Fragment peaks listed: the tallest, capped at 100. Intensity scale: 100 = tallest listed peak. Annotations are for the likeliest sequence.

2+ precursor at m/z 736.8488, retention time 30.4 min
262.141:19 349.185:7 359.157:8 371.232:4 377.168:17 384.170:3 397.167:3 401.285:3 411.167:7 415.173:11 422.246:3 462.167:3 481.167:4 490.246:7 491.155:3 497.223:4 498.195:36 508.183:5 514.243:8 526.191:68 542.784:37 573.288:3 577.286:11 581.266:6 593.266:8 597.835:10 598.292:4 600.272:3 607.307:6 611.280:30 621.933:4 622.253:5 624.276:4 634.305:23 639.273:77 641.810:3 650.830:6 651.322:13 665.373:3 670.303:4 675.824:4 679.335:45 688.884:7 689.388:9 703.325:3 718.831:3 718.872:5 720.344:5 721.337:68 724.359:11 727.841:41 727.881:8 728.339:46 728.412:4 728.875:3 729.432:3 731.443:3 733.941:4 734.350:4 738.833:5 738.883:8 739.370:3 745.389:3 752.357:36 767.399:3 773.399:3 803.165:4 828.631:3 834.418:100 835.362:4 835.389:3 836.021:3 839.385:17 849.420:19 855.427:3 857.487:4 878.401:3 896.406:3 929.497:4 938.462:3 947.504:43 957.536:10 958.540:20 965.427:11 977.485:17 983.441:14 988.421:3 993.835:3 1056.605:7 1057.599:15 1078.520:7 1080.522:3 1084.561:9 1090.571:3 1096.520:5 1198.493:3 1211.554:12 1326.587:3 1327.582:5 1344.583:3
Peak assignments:
262.14: y2
359.16: y3-18
377.17: y3
490.25: y4
498.20: a5
508.18: b5-18
526.19: b5
542.78: y10(2+)
577.29: y5
598.29: y11-18(2+)
607.31: y11(2+)
611.28: a6
634.31: y6
639.27: b6
641.81: y12-18(2+)
650.83: y12(2+)
679.34: y13(2+)
703.33: y7-18
721.34: y7
724.36: a7
727.84: precursor-18(2+)
728.34: precursor-17(2+)
734.35: b7-18
752.36: b7
834.42: y8
839.39: b8
878.40: b9-18
896.41: b9
929.50: y9-18
947.50: y9
965.43: b10-18
983.44: b10
1078.52: b11-18
1084.56: y10
1096.52: b11
1211.55: b12
1326.59: b13
Assignment: DGSEHIISGSIDDK, probability 0.99
Modifications: none; Calculated mass: 1471.6791 Da; Share of listed intensity explained: 71%; Bonds covered: 13 of 13; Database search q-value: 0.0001; Neutral mass: 1471.683 Da; Order not shown by the fragments: none

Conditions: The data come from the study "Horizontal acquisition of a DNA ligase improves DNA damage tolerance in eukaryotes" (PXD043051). The sample was taken from Adineta vaga. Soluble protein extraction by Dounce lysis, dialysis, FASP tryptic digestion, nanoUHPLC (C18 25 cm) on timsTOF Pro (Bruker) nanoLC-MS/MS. Recorded for this sample: material: whole animal soluble protein extract. Digested with trypsin. Spectra from timsTOF Pro.